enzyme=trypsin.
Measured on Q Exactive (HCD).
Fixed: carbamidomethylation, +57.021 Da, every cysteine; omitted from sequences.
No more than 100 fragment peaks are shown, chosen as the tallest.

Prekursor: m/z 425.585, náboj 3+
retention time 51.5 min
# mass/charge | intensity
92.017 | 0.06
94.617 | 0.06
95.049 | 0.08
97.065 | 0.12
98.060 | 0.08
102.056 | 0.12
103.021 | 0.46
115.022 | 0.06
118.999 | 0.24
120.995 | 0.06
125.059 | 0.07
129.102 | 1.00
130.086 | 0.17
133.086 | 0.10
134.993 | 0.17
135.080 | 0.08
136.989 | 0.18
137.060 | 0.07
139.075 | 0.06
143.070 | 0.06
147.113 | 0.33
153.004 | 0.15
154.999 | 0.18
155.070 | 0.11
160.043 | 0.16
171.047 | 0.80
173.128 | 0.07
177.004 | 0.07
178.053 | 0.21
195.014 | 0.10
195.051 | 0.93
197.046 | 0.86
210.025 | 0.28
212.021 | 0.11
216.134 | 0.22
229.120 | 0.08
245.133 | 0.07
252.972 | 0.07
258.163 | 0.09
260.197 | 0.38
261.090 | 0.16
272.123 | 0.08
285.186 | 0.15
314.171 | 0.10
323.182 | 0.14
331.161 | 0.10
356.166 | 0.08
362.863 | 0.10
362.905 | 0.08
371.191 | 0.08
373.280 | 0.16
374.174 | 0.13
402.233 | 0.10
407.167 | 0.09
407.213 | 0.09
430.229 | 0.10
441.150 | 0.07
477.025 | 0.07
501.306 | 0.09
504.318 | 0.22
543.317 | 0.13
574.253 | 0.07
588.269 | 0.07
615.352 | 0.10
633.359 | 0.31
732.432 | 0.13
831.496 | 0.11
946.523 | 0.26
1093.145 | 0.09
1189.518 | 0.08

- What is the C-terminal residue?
  The residue is lysine (K).

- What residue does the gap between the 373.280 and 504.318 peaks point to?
  The match is methionine (M): gap 131.038, residue mass 131.040.

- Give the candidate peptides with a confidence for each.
  ISKDVVEMLLK (99%)

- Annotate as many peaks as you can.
  102.056 is Imm-E, 129.102 is y1-H2O, 130.086 is y1-NH3, 147.113 is y1, 173.128 is a2, 260.197 is y2, 373.280 is y3, 504.318 is y4, 543.317 is b5, 615.352 is y5-H2O, 633.359 is y5, 732.432 is y6, 831.496 is y7, 946.523 is y8

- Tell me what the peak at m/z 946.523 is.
  The peak at m/z 946.523 belongs to y8, i.e. the last 8 residues (DVVEMLLK), charge 1+.

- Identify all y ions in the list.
  y1, y2, y3, y4, y5, y6, y7 and y8.

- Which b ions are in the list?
  b5.

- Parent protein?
  V-type proton ATPase subunit G1 (VHA-G1, O82628), residues 93 to 103; the same sequence is also encoded elsewhere (other genes: 1).